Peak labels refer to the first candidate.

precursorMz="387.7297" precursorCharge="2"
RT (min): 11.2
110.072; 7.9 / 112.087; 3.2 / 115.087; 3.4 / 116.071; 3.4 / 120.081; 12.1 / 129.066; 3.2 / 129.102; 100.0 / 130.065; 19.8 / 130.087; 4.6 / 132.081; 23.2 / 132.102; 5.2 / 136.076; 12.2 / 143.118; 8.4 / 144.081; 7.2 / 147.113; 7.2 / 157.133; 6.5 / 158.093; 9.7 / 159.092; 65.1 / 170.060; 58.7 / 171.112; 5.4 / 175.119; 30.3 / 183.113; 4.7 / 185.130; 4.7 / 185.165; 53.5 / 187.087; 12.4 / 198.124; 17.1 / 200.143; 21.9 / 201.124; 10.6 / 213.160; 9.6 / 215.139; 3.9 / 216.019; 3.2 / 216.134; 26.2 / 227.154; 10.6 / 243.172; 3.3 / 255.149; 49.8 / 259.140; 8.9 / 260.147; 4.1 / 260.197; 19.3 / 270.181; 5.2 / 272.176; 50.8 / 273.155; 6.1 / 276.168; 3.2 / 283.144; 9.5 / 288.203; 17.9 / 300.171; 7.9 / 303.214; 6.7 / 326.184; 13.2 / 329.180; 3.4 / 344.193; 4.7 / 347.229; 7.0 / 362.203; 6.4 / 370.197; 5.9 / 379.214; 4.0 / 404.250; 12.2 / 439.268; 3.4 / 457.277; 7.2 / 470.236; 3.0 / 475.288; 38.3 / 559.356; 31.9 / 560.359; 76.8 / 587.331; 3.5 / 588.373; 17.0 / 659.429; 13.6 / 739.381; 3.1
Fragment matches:
159.092 Imm-W
272.176 a(2)
475.288 y(5)
260.197 y(2)
588.373 y(6)
404.250 y(4)
300.171 b(2)
457.277 y(5)-H2O
347.229 y(3)
273.155 int(GSK)
132.102 y(1)
344.193 int(AGSK)
379.214 parent-NH3^2+
329.180 int(LAGS)
243.172 y(2)-NH3
Interpretation: WLAGSKL
Reliability: confident, 99%
Other possibilities: none
Modifications: none | Calculated monoisotopic mass: 773.4436 Da | Precursor mass error: +1.6 ppm | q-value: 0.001 | Protein's organism: Brachypodium distachyon

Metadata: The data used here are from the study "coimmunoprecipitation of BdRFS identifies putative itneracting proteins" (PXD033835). The sample is from Brachypodium distachyon. Sample details: material: leaf; health: healthy; extract: co-immunoprecipitation eluate, in-gel trypsin digest. Protein cleavage by trypsin. The instrument was Q Exactive HF, and the fragmentation method was HCD.